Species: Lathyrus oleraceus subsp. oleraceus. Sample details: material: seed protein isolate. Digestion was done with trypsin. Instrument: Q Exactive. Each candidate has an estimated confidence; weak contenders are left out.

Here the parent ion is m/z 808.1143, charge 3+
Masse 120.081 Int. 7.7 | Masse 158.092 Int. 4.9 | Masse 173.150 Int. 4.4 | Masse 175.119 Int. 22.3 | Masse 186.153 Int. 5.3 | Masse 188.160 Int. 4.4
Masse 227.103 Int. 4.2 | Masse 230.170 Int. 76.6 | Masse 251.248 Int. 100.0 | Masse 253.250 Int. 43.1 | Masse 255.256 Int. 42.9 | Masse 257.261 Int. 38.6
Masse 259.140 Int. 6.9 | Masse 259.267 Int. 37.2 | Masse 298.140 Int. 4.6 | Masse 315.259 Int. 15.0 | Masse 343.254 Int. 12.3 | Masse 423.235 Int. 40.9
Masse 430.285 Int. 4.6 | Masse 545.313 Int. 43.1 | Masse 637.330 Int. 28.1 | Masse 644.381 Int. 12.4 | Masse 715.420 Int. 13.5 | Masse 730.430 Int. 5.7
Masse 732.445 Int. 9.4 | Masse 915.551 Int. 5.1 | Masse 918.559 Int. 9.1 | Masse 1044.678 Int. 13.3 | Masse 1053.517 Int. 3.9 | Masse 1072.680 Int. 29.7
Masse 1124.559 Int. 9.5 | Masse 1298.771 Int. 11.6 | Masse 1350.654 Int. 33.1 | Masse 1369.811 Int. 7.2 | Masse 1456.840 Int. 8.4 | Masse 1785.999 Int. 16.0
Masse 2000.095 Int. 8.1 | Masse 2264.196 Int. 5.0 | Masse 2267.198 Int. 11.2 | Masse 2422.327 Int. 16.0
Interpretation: (tmt)-ISDVAK(tmt)PEASLTDVDFTR 0.99
Elemental formula: C101[13C]8H178N24[15N]2O35; Order taken from the database: P7-E8, L11-D13, V14-D15, F16-T17
Fragment ions:
ion	m/z
Imm-F	120.081
y(1)-NH3	158.092
y(1)	175.119
internal PE	227.103
cleaved tag	230.170
y(2)-NH3	259.140
internal PEA	298.140
a(1)	315.259
b(1)	343.254
y(3)	423.235
b(2)	430.285
b(3)	545.313
y(5)	637.330
b(4)	644.381
b(5)	715.420
a(6)	1044.678
y(9)	1053.517
b(6)	1072.680
y(10)	1124.559
b(8)	1298.771
y(12)	1350.654
b(9)	1369.811
b(10)	1456.840
b(13)	1785.999
b(15)	2000.095
precursor	2422.327